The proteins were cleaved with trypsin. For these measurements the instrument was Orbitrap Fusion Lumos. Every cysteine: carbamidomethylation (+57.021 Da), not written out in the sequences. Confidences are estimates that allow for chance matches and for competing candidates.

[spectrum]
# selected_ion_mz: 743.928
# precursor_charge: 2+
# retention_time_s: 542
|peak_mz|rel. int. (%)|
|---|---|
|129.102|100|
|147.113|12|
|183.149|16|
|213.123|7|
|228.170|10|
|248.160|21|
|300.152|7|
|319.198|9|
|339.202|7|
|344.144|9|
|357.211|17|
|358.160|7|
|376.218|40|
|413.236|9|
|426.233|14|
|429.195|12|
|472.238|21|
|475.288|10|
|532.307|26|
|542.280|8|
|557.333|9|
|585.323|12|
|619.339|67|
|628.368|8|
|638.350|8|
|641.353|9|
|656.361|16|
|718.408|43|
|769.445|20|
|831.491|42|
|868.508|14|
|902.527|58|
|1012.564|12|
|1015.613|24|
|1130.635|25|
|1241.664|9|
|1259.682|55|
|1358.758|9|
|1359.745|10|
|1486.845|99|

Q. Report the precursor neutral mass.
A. Taking the proton mass 1.00728 off the m/z and then multiplying by 2 gives 1485.841 Da.

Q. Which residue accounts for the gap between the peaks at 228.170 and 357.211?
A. Here the gap is 129.041, a match for glutamate (E) with its residue mass of 129.043.

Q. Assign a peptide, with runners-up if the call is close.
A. KVEDLALVSGVGATK
Match confidence: very strong

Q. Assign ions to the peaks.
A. {"y1-H2O": 129.102, "y1": 147.113, "b2": 228.170, "y2": 248.160, "int(DLA)": 300.152, "y3": 319.198, "b3-H2O": 339.202, "int(VED)": 344.144, "b3": 357.211, "int(EDL)": 358.160, "y4": 376.218, "int(DLAL)": 413.236, "int(EDLA)": 429.195, "b4": 472.238, "y5": 475.288, "y6": 532.307, "b5": 585.323, "y7": 619.339, "a6": 628.368, "b6-H2O": 638.350, "b6": 656.361, "y8": 718.408, "b7": 769.445, "y9": 831.491, "b8": 868.508, "y10": 902.527, "b10": 1012.564, "y11": 1015.613, "y12": 1130.635, "y13-H2O": 1241.664, "y13": 1259.682, "y14": 1358.758, "parent": 1486.845}

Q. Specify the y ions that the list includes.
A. y1, y2, y3, y4, y5, y6, y7, y8, y9, y10, y11, y12, y13 and y14.

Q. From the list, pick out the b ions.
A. b2, b3, b4, b5, b6, b7, b8 and b10.

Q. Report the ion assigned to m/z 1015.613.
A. The ion at m/z 1015.613 is y11, corresponding to the last 11 residues (LALVSGVGATK), charge 1+.

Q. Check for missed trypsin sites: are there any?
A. After K1; 1 in total.